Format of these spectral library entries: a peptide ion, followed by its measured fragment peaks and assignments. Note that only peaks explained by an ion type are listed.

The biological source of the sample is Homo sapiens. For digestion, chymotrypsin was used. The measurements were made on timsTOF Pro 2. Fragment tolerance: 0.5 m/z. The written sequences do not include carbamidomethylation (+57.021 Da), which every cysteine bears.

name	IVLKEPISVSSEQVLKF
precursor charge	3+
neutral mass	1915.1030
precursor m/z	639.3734
No.,m/z (Th),rel_int,label
1,294.21,36,y2
2,431.80,16,b8-H2O^2+
3,440.81,17,b8^2+
4,469.28,20,y8^2+
5,506.36,24,y4
6,518.81,18,y9^2+
7,533.86,18,b10^2+
8,577.54,20,b11^2+
9,633.39,43,p-H2O^3+
10,634.40,18,y5
11,641.89,15,b12^2+
12,680.45,35,b6
13,681.45,19,b6 iso1
14,705.91,16,b13^2+
15,755.44,44,b14^2+
16,763.45,22,y6
17,793.52,43,b7
18,794.53,14,b7 iso1
19,795.94,18,y14^2+
20,811.98,33,b15^2+
21,850.47,67,y7
22,851.47,32,y7 iso1
23,852.48,57,y15^2+
24,862.54,24,b8-H2O
25,880.55,71,b8
26,937.49,100,y8
27,938.50,38,y8 iso1
28,979.61,20,b9
29,1123.58,17,y10
30,1124.58,15,y10 iso1
ID confidence: firm

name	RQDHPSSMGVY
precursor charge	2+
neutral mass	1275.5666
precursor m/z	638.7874
No.,m/z (Th),rel_int,label
1,361.20,17,b6^2+
2,400.22,15,b3
3,404.72,15,b7^2+
4,469.24,8,y4
5,498.74,100,b9^2+
6,519.26,9,b4-H2O
7,537.28,41,b4
8,548.28,94,b10^2+
9,617.28,6,b5-NH3
10,703.34,11,b6-H2O
11,721.35,18,b6
12,740.34,15,y7
13,741.35,7,y7 iso1
14,790.37,5,b7-H2O
15,877.41,6,y8
16,939.40,12,b8
17,940.42,6,b8 iso1
18,996.42,9,b9
19,997.43,5,b9 iso1
20,1095.49,6,b10
ID confidence: firm

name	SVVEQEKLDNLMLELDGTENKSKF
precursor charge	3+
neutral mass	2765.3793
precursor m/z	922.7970
No.,m/z (Th),rel_int,label
1,750.40,48,b13^2+
2,752.41,62,y6
3,814.92,81,b14^2+
4,917.14,48,p-H2O^3+
5,928.97,100,b16^2+
6,957.48,49,b17^2+
7,1025.47,58,y9
8,1176.56,59,y20^2+
9,1291.11,55,y22^2+
ID confidence: firm

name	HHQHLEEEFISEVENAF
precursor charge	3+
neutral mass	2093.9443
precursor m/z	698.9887
No.,m/z (Th),rel_int,label
1,351.19,15,y3
2,463.21,25,y4-NH3 or b11^3+
3,520.76,26,b8^2+
4,562.27,9,y5-NH3
5,594.29,52,b9^2+
6,650.82,46,b10^2+
7,693.32,9,p-H2O^3+
8,694.34,39,b11^2+
9,758.86,100,b12^2+
10,782.38,12,b6
11,808.39,67,b13^2+
12,872.90,68,b14^2+
13,929.92,61,b15^2+
14,965.94,62,b16^2+
ID confidence: firm

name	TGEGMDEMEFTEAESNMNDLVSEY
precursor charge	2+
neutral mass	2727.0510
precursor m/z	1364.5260
No.,m/z (Th),rel_int,label
1,293.14,14,y2-H2O
2,398.19,100,y3
3,497.26,52,y4
4,610.33,16,y5
5,720.27,22,b7
6,725.35,52,y6
7,839.37,19,y7
8,851.29,30,b8
9,980.32,34,b9
10,1127.40,13,b10
11,1171.49,40,y10
12,1172.47,13,y10 iso1
13,1200.46,16,a11
14,1228.41,18,b11
15,1229.45,15,b11 iso1
16,1300.48,18,y11
17,1355.98,46,p-H2O^2+
18,1357.46,31,b12
19,1358.46,15,b12 iso1
20,1428.49,23,b13
ID confidence: firm

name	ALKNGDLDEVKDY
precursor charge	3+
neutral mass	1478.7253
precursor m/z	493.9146
No.,m/z (Th),rel_int,label
1,297.14,8,y2
2,300.20,5,b6^2+
3,375.70,6,y6-H2O^2+
4,384.70,12,y6^2+
5,425.23,46,y3
6,426.24,16,y3 iso1
7,524.30,48,y4
8,525.30,20,y4 iso1
9,528.30,24,b10^2+
10,582.31,18,b6-NH3
11,599.34,100,b6
12,600.34,36,b6 iso1
13,635.33,20,y5-H2O
14,639.33,12,y11-H2O^2+
15,640.84,10,b12-H2O^2+
16,648.33,50,y11^2+
17,653.33,50,y5
18,654.34,17,y5 iso1
19,695.39,7,b7-NH3
20,704.86,7,y12^2+
21,712.41,22,b7
22,713.41,9,b7 iso1
23,750.35,12,y6-H2O
24,768.35,88,y6
25,769.36,45,y6 iso1
26,827.43,19,b8
27,881.42,10,y7
28,882.43,6,y7 iso1
ID confidence: firm